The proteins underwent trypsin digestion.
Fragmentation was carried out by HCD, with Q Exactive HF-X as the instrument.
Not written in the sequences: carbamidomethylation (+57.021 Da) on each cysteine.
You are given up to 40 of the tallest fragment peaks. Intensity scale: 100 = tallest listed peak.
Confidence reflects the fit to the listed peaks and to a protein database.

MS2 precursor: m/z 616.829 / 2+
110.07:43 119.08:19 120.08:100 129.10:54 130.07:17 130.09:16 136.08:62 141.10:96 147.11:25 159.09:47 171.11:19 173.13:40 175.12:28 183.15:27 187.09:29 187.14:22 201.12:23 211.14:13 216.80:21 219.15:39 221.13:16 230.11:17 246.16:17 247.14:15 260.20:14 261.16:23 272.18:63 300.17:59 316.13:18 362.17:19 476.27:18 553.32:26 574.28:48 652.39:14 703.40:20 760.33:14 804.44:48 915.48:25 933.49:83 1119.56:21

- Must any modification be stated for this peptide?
  Nope.

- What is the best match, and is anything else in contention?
  IWETGGLSEIK
Estimated confidence: confident
Other possibilities: none found

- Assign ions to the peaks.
  129.10	y1-H2O
130.09	y1-NH3
147.11	y1
159.09	imm. W
260.20	y2
272.18	a2
300.17	b2
476.27	y4
703.40	y7
804.44	y8
915.48	y9-H2O
933.49	y9
1119.56	y10

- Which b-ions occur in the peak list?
  b2.

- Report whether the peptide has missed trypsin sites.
  The peptide contains none.